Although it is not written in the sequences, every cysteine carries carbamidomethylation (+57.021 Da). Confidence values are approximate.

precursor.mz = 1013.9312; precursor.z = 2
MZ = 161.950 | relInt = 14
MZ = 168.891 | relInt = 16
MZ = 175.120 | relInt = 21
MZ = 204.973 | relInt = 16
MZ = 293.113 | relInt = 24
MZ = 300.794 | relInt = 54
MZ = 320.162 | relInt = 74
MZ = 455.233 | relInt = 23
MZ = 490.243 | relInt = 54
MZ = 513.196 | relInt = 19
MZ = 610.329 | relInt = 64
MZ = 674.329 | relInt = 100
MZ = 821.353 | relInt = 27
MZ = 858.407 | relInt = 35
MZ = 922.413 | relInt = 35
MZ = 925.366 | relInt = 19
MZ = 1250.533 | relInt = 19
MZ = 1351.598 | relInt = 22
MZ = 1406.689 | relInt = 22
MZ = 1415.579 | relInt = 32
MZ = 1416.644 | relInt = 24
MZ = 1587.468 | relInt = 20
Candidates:
  VGYYETDNYTM[+15.9949]PSPAM[+15.9949]R: 0.90
Modifications: oxidation on M11 and oxidation on M16; Molecular formula: C87H127N21O31S2; Precursor mass error: +1.5 ppm; Explained intensity: 67%; Bonds covered: 7 of 16; Protein match: Fatty-acid amide hydrolase 1 (Faah, P97612); Residues: 327-343; Organism: Rattus norvegicus
Peak assignments: y1 (175.120), y4 (490.243), y6 (674.329), y7 (821.353), y8 (922.413), y12 (1415.579), b3 (320.162), y6-CH4SO (610.329), y12-CH4SO (1351.598), b8-NH3 (925.366), internal YE (293.113), internal GYYE (513.196)

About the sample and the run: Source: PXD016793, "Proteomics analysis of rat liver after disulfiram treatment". Sample organism: Rattus norvegicus. The sample: strain: Sprague-Dawley; material: liver; treatment: none (standard diet alone); dose: 0 mg/kg body weight; medium: standard diet; time: 12 weeks. Peptides were produced with trypsin as the protease. How were the spectra acquired? On Q Exactive, using HCD.